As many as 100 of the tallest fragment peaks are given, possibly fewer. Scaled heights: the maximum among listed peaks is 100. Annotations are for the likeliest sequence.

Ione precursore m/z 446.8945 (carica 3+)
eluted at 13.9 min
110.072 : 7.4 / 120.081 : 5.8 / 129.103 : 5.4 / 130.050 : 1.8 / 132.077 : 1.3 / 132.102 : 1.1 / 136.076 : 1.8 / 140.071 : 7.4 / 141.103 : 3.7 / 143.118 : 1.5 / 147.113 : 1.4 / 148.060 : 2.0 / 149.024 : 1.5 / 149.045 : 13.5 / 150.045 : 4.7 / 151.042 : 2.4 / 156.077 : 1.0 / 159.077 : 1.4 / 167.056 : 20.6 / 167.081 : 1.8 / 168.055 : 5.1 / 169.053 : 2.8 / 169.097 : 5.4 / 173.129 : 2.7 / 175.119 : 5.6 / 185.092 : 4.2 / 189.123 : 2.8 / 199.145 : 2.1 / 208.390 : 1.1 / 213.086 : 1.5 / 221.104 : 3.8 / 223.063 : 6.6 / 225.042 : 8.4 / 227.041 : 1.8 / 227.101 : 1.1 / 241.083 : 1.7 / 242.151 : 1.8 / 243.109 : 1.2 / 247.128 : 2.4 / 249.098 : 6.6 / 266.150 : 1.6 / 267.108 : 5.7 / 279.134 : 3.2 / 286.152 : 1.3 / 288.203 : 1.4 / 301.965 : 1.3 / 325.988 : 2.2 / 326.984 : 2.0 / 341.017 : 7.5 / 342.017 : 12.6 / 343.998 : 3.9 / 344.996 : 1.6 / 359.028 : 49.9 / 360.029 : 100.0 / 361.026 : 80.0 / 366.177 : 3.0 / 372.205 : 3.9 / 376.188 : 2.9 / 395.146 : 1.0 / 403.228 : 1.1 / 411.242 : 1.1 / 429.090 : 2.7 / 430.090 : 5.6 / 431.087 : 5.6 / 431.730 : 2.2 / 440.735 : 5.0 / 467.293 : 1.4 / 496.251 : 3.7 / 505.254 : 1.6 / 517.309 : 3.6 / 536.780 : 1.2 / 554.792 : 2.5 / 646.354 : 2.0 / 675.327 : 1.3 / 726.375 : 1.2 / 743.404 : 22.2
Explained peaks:
- 175.119: y1 +R
- 288.203: y2 +L
- 517.309: y4 +TQ
- 646.354: y5 +E
- 743.404: y6 +P
- 372.205: y6^2+
- 440.735: y7^2+ +H
- 505.254: y8^2+ +E
- 554.792: y9^2+ +V
- 726.375: y6-NH3
- 431.730: y7-H2O^2+
- 496.251: y8-H2O^2+
- 213.086: b2-H2O
- 110.072: imm H
Matches:
* ETVEHPETQLR (prob. 0.90)
Modified residues: none
Molecular formula: C56H91N17O21
Theoretical neutral mass: 1337.6575 Da
Precursor error: +3.1 ppm
Matched intensity: 13%
Cleavages seen: 8 of 10
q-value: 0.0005
Measured neutral mass: 1337.662 Da
Residues the ladder does not order: E1-T2, T8-Q9

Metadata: Digestion protease: trypsin. Precursors were fragmented using HCD; instrument: Q Exactive.